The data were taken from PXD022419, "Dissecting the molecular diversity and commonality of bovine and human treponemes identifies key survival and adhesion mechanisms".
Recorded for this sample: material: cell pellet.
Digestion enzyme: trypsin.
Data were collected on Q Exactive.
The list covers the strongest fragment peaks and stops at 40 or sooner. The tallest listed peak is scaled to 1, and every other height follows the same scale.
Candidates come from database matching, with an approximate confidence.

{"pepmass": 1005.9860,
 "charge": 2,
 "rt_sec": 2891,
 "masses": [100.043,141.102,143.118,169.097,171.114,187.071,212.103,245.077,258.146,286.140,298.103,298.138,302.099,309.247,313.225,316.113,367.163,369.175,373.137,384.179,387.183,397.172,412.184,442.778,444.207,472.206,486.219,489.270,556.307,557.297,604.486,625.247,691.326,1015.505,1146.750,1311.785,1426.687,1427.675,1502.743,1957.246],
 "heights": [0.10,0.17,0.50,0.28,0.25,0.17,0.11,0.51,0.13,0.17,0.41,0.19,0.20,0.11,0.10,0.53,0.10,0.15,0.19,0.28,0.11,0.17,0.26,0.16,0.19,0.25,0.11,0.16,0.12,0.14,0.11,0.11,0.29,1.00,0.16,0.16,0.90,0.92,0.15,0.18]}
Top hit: EDAVGIPAENPNLSDDVQK
ID confidence: 0.90
Modifications: none | Formula: C84H135N23O34 | Theoretical neutral mass: 2009.9542 Da | Matched intensity: 64% | Bonds covered: 7 of 18 | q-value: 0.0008 | Source protein: ABC transporter substrate-binding protein PnrA-like domain-containing protein (HMPREF9195_00118, A0AA87THL6) | Measured neutral mass: 2009.957 Da
Ions assigned: {"141.102": "internal PA-CO", "143.118": "internal AV-CO", "169.097": "internal PA", "171.114": "internal AV", "187.071": "internal DA", "212.103": "internal NP", "245.077": "b2", "258.146": "y2-NH3", "286.140": "internal DAV", "298.103": "b3-H2O", "298.138": "internal PAE", "316.113": "b3", "397.172": "b4-H2O", "412.184": "internal PAEN", "444.207": "a5", "472.206": "b5", "489.270": "y4", "691.326": "y6", "1015.505": "y9", "1426.687": "y13"}